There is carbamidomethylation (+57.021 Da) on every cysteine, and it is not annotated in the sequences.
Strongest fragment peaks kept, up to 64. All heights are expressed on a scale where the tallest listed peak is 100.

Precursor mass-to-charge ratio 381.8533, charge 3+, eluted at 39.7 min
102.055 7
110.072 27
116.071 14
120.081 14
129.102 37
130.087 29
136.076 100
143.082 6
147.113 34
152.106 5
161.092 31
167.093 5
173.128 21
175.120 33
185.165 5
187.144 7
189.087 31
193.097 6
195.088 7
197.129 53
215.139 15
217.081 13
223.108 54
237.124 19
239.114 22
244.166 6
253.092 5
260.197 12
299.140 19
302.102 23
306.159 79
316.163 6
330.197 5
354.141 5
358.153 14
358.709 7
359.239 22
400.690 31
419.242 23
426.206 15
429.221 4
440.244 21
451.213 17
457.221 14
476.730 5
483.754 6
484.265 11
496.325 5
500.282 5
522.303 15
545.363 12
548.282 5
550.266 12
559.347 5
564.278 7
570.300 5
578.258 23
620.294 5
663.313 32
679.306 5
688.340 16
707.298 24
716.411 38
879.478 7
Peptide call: ELTHDEIMR
Match confidence: 99%
PTMs: none; Calculated monoisotopic mass: 1142.5390 Da; Mass error: -0.8 ppm; Share of listed intensity explained: 28%; Cleavages seen: 7 of 8; Precursor neutral mass: 1142.538 Da
Peak annotations:
102.06 a1
110.07 imm H
175.12 y1
215.14 a2
306.16 y2
354.14 int THD
400.69 y6(2+)
419.24 y3
451.21 y7(2+)
548.28 y4
578.26 b5-18
663.31 y5
707.30 b6-18

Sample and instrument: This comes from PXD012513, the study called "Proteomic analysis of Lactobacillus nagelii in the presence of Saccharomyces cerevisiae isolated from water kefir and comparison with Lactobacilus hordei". Label-free proteomics of water kefir lactic acid bacteria (Lactobacillus nagelii and Lactobacillus hordei) grown alone or in co-culture with Saccharomyces cerevisiae, to predict metabolic exchange between bacteria and yeast. Cultures were grown in water kefir medium for 10 h in triplicate; this dataset holds a single-culture L. hordei run. Experimental condition: organism: Liquorilactobacillus hordei; strain: TMW 1.1822; material: whole culture cells; treatment: none (single culture); time: 10 hour; medium: water kefir medium. Proteins were cut into peptides with trypsin. For these measurements the instrument was Q Exactive HF and fragmentation was done by HCD.